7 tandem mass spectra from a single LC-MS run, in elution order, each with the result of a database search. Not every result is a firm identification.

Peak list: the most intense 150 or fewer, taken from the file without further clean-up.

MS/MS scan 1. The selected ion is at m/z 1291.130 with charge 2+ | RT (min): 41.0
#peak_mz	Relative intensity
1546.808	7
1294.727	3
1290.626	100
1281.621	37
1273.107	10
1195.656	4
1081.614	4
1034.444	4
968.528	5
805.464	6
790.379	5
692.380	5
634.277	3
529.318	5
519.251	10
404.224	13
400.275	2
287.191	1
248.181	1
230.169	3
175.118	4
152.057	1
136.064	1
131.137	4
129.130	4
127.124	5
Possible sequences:
* (+229.16)-GLEYLYLNVHDEDRDDQTR selected as M+1, 99%
Fragment matches: prec 2+ 1290.626, prec-H2O 2+ 1281.621, y3 404.224, y4 519.251, b11 1546.808, b5 805.464, b3 529.318, b6 968.528, b4 692.380, y6 790.379, reporter 127.124, b8 1195.656, reporter 129.130, y8 1034.444, y1 175.118, b7 1081.614, reporter 131.137, tag ion 230.169, y5 634.277, b9 1294.727, b2 400.275, b1 287.191

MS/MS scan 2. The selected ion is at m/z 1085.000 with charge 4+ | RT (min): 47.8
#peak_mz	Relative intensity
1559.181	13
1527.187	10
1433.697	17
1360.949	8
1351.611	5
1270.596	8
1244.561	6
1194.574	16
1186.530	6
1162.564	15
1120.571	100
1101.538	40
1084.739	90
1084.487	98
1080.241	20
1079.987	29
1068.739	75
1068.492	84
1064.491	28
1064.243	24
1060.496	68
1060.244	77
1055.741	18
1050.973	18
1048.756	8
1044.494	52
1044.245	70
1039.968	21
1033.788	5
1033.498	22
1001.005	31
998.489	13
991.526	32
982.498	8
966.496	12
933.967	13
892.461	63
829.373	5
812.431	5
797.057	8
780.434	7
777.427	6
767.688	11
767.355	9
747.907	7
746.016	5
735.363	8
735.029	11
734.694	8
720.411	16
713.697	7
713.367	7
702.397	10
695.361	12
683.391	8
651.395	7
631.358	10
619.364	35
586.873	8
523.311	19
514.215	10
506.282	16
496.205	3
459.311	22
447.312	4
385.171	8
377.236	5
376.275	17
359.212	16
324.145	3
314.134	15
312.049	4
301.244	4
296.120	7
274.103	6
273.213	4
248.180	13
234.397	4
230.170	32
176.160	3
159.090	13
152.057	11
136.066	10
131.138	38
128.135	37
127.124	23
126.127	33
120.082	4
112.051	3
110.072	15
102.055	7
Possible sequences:
* (+229.16)-EFITGDVEPTDAESEWHS(+79.97)ENEEEEK(+229.16)LAGDM(+15.99)K(+229.16) selected as M+2, 90%
* (+229.16)-EFITGDVEPTDAES(+79.97)EWHSENEEEEK(+229.16)LAGDM(+15.99)K(+229.16) selected as M+2, 5%
Fragment matches for the leading candidate: b8 1120.571, prec-CH4SO 4+ 1068.492, prec-CH4SO 4+ isotope 1068.739, b6 892.461, y15-H3PO4 2+ 1101.538, reporter 131.138, reporter 128.135, b3 619.364, reporter 126.127, b7 991.526, tag ion 230.170, prec-H2O 4+ 1079.987, reporter 127.124, y2-CH4SO 459.311, prec-NH3 4+ 1080.241, y2 523.311, y1 376.275, b11 1433.697, y16-H3PO4 2+ 1194.574, b4 720.411, b2 506.282, b1 359.212, Imm-H 110.072, int. PTD 314.134, Imm-W 159.090, y12 2+ 933.967, y13 2+ 998.489, y13-CH4SO 2+ 966.496, y4 695.361, y15 3+ isotope 767.688, int. PTDAE 514.215, b4-H2O 702.397, y4-CH4SO 631.358, y15 3+ 767.355, int. PTDA 385.171, y8 2+ 683.391, y10-CH4SO 2+ 780.434, y9 2+ 747.907, y8-CH4SO 2+ 651.395, Imm-E 102.055, b5 777.427, int. TGD 274.103, y10 2+ 812.431, y16 3+ 829.373, y18 2+ 1351.611, Imm-F 120.082

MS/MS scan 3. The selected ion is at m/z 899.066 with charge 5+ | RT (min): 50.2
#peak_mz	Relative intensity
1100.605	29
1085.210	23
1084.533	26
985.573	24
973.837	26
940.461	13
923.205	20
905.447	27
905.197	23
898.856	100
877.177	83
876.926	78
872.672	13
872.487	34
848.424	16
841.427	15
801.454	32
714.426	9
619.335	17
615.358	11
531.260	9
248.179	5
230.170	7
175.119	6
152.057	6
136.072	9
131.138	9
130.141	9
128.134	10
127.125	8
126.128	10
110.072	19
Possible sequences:
* (+229.16)-DADETK(+229.16)EWIEEK(+229.16)NQALNTDNYGHDLASVQALQR selected as M+2, 65%
* (+229.16)-DADETK(+229.16)EWIEEK(+229.16)N(+0.98)QALNTDNYGHDLASVQALQR selected as M+1, 5%
* (+229.16)-DADETK(+229.16)EWIEEK(+229.16)NQALN(+0.98)TDNYGHDLASVQALQR selected as M+1, 5%
* (+229.16)-DADETK(+229.16)EWIEEK(+229.16)NQALNTDN(+0.98)YGHDLASVQALQR selected as M+1, 5%
* other, 20%
Fragment matches for the leading candidate: y8 872.487, y7 801.454, y10 1100.605, y9 985.573, Imm-H 110.072, y11 2+ 619.335, y5 615.358, reporter 126.128, reporter 128.134, b3 531.260, reporter 131.138, y6 714.426, reporter 130.141, reporter 127.125, tag ion 230.170, y1 175.119

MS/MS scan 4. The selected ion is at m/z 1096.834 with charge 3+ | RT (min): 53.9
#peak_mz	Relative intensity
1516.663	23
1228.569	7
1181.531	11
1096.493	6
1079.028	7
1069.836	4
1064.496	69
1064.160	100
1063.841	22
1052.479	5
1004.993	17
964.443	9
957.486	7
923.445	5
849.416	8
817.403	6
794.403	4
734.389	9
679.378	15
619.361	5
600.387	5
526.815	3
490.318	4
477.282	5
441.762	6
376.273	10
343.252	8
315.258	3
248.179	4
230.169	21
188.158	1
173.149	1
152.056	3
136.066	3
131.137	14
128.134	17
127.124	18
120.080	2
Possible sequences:
* (+229.16)-LFEDDDS(+79.97)NEK(+229.16)LFDEEEDSSEK(+229.16) selected as M+1, 99%
Fragment matches: prec-H3PO4 3+ 1063.841, tag ion 230.169, reporter 127.124, b13-H3PO4 2+ 1004.993, reporter 128.134, y4 679.378, reporter 131.137, y8 1181.531, y1 376.273, b4 734.389, b6 964.443, b5 849.416, b1 343.252, y12 2+ 957.486, y14 2+ 1079.028, y17-H3PO4 2+ 1228.569, prec 3+ 1096.493, b10-H3PO4 2+ 817.403, y6 923.445, int. EK(+229.16)L 600.387, y7 1052.479, b3 619.361, y5 794.403, b2 490.318, a1 315.258, Imm-F 120.080

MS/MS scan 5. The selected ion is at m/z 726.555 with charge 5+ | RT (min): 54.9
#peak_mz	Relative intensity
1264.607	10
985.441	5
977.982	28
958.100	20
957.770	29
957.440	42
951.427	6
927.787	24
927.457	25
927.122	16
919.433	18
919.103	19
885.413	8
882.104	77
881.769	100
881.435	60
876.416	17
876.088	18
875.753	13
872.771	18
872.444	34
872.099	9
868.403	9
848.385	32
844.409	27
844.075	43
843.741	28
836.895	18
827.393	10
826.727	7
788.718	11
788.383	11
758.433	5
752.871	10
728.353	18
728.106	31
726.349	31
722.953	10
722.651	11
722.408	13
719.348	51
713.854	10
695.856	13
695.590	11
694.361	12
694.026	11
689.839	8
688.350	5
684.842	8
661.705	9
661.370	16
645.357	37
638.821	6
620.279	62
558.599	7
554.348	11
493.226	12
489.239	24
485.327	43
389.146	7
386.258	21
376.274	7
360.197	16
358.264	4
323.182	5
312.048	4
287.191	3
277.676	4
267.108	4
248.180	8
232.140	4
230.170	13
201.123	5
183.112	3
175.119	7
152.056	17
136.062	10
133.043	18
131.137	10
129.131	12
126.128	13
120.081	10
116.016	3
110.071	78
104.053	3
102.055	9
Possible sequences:
* [+229.1629]-GVVC[+58.0055]IDEFDK[+229.1629]MSDMDRTAIHEVMEQGR selected as M+1, 90%
Fragment matches: Imm-H 110.071, y5 620.279, y6 719.348, b3 485.327, y7 848.385, prec 5+ 726.349, y4 489.239, b2 386.258, y20 3+ isotope 876.088, y14 2+ 836.895, y20 3+ 2nd isotope 876.416, y3 360.197, y20 3+ 875.753, tag ion 230.170, reporter 126.128, y8 2+ 493.226, reporter 129.131, y18 3+ 788.383, y18 3+ isotope 788.718, reporter 131.137, Imm-F 120.081, Imm-E 102.055, y19 3+ 826.727, y1 175.119, int. MEQ 389.146, y8 985.441, y2 232.140, a2 358.264, int. HE 267.108, b1 287.191, Imm-M 104.053

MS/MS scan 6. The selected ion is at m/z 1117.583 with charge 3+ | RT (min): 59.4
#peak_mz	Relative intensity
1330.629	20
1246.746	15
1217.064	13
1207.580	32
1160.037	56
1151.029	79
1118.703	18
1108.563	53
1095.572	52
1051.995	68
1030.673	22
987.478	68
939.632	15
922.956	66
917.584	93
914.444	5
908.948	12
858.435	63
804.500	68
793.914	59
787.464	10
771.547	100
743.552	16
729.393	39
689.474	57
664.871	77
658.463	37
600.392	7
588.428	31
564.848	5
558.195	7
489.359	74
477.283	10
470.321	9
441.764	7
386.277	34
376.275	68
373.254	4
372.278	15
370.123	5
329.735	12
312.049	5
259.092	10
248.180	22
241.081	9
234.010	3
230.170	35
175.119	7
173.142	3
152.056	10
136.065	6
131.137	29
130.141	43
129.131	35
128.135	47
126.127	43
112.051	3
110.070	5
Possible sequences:
* [+229.1629]-K[+229.1629]AIPAGC[+58.0055]GDEEEEEEESILDTVLK[+229.1629] selected as M+1, 90%
Fragment matches: b3 771.547, y6 917.584, y2 489.359, y1 376.275, y5 804.500, y4 689.474, reporter 128.135, reporter 130.141, reporter 126.127, b2 658.463, reporter 129.131, tag ion 230.170, b3 2+ 386.277, y3 588.428, reporter 131.137, y7 1030.673, a3 743.552, y9 1246.746, b5 939.632, b18 2+ 1217.064, b2 2+ 329.735, int. EE 259.092, int. EE-H2O 241.081, b5 2+ 470.321, b13-H2O 2+ 914.444

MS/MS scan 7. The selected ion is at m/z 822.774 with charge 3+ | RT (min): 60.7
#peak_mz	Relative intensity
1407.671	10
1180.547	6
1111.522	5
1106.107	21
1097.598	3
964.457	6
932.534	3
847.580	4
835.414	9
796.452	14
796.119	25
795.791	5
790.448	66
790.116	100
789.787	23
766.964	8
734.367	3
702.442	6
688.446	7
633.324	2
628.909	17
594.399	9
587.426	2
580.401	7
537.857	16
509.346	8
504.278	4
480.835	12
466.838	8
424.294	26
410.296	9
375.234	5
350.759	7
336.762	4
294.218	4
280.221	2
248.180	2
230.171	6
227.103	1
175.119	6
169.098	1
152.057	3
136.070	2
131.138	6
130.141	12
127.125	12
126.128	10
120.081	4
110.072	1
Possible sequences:
* (+229.16)-K(+229.16)LFIGGLS(+79.97)FETTEESLR selected as M+1, 99%
Fragment matches: prec-H3PO4 3+ isotope 790.116, prec-H3PO4 3+ 2nd isotope 790.448, b3 2+ 424.294, prec-H3PO4 3+ 789.787, b8-H3PO4 2+ 628.909, b6 2+ 537.857, b4 2+ 480.835, reporter 130.141, reporter 127.125, y13-H3PO4 1407.671, reporter 126.128, b7 2+ 594.399, y7 835.414, b10-H3PO4 2+ 766.964, b5 2+ 509.346, b2 2+ 350.759, b9-H3PO4 2+ 702.442, tag ion 230.171, y10-H3PO4 1180.547, y8 964.457, reporter 131.138, y1 175.119, y9 1111.522, y3 375.234, y4 504.278, Imm-F 120.081, b1 2+ 294.218, b3 847.580, y6 734.367, b13-H3PO4 2+ 932.534, b1 587.426, y5 633.324

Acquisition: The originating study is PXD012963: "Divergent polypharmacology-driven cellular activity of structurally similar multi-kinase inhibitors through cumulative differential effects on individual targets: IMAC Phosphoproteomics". The sample was obtained from Homo sapiens. The sample: strain: NCI-H1155; material: cells; health: lung cancer cell line; dose: 1 µM; time: 3 h; extract: IMAC phosphopeptide enrichment; tmt channels: DMSO vehicle, foretinib, cabozantinib (duplicates each). The proteins were cleaved with trypsin. Instrument = Q Exactive.